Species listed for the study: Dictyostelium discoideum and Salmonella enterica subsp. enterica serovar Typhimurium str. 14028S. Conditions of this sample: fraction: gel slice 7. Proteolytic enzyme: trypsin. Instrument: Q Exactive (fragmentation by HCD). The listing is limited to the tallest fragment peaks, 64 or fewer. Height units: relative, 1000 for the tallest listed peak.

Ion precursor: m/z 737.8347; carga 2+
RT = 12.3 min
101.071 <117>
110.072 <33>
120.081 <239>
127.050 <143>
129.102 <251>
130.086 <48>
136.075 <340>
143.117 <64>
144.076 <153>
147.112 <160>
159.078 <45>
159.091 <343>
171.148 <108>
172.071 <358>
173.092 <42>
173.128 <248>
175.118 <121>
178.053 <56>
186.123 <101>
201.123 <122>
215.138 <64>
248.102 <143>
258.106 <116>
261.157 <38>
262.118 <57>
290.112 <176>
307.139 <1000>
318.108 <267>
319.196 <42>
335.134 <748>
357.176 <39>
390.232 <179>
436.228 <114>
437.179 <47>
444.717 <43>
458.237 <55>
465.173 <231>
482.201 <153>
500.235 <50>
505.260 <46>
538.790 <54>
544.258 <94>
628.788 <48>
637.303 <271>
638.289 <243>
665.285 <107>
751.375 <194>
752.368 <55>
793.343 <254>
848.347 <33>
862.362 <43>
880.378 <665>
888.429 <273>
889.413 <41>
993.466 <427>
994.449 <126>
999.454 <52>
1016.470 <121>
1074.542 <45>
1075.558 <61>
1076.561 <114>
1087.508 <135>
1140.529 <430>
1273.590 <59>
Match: (cam)-NYFISGAC(cam)DATAK
Certainty: 0.80
Fragment annotation: 307.139 [a2] | 335.134 [b2] | 880.378 [y9] | 1140.529 [y11] | 993.466 [y10] | 172.071 [b1] | 136.075 [imm(Y)] | 318.108 [b2-NH3] | 793.343 [y8] | 129.102 [y1-H2O] | 120.081 [imm(F)] | 465.173 [b3-NH3] | 390.232 [y4] | 147.112 [y1] | 144.076 [a1] | 482.201 [b3] | 201.123 [y2-NH3] | 665.285 [y6] | 130.086 [y1-NH3] | 505.260 [y5] | 862.362 [y9-H2O] | 319.196 [y3] | 173.092 [internal AT] | 261.157 [internal FI]